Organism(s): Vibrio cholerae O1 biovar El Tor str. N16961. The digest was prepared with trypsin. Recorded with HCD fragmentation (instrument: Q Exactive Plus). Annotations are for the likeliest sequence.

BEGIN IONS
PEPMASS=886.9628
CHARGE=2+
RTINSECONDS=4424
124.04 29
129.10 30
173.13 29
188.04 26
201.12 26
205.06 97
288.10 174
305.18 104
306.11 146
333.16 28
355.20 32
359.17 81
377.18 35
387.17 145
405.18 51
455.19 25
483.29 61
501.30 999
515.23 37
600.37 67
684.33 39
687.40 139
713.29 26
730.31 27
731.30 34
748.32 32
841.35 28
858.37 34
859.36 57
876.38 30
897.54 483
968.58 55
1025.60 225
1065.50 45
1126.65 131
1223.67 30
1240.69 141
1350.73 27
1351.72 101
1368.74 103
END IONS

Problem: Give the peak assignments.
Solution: 501.30 y5, 897.54 y9, 1025.60 y11, 288.10 b3-H2O, 306.11 b3, 387.17 b4-H2O, 1240.69 y13, 687.40 y7, 1126.65 y12, 305.18 y3, 1368.74 y14, 1351.72 y14-NH3, 205.06 b2, 600.37 y6, 483.29 y5-H2O, 859.36 b9-NH3, 968.58 y10, 405.18 b4, 684.33 b7-CH4SO, 515.23 b5-H2O, 377.18 a4, 858.37 b9-H2O, 731.30 b7-NH3, 355.20 internal PVGT, 1223.67 y13-NH3, 129.10 y1-H2O, 876.38 b9, 173.13 internal TV-CO, 730.31 b7-H2O, 1350.73 y14-H2O, 201.12 internal TV

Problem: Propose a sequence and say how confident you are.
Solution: GM[Oxidation]TVQNTGAPISVPVGTK (prob. 0.99)

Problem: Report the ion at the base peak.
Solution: m/z 501.30 is identified as y5, representing the last 5 residues (PVGTK), charge 1+.

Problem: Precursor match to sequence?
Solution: The mass error is -1.6 ppm, as the calculated m/z is 886.9642.

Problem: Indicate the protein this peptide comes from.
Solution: ATP synthase subunit beta (atpD, Q9KNH5), residues 66 to 83.

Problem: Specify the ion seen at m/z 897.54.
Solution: Identity of m/z 897.54: y9 - the last 9 residues (PISVPVGTK), charge 1+.